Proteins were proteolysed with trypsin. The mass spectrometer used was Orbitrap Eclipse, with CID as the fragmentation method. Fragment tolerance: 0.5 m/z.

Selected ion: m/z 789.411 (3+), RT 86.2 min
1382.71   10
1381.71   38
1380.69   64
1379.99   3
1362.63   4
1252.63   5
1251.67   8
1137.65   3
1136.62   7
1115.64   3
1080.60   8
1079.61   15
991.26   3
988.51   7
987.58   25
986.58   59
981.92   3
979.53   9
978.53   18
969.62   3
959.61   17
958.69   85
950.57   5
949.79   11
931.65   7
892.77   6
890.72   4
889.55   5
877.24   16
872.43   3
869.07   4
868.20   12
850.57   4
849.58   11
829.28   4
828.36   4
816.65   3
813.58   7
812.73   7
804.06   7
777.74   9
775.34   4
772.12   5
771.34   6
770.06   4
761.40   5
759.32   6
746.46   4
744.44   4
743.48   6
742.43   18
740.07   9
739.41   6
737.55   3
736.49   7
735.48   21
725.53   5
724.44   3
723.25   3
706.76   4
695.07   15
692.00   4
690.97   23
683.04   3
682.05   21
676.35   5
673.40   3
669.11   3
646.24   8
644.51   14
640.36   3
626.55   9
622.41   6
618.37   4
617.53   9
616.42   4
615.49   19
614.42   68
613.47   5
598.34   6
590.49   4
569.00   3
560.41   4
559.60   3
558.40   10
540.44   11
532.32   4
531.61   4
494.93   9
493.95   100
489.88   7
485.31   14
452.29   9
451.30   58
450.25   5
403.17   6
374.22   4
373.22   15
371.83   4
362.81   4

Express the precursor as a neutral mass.
Mass (neutral) 2365.211 Da, computed as (m/z − 1.00728) × 3.

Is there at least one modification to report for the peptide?
Yes. On the peptide: a TMTpro tag on the N-terminus and a TMTpro tag on K15.

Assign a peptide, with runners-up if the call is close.
[TMTpro]-TCLLNETGDEPFQYK[TMTpro] (prob. 99%)

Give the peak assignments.
493.95,y5++
958.69,b14++
614.42,y2
1380.69,b10
986.58,y5
451.30,y1
1381.71,b10 13C
987.58,y5 13C
690.97,b10++
682.05,b10-H2O++
735.48,b4
615.49,y2 13C
978.53,b6
742.43,y3
877.24,b13++
1079.61,b7
695.07,y9++
644.51,y8++
868.20,b13-H2O++
540.44,b7++
849.58,b5
558.40,y6++
617.53,b9-H2O++
452.29,y1 13C
626.55,b9++
979.53,b6 13C
1251.67,b9
1080.60,b7 13C
736.49,b4 13C
1136.62,b8
743.48,y3 13C
622.41,b3
739.41,b11++
1252.63,b9 13C
889.55,y4
850.57,b5 13C
1362.63,b10-H2O
1115.64,y6
1137.65,b8 13C

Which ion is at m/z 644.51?
At m/z 644.51 the ion is y8++, which denotes the last 8 residues (GDEPFQYK), charge 2+.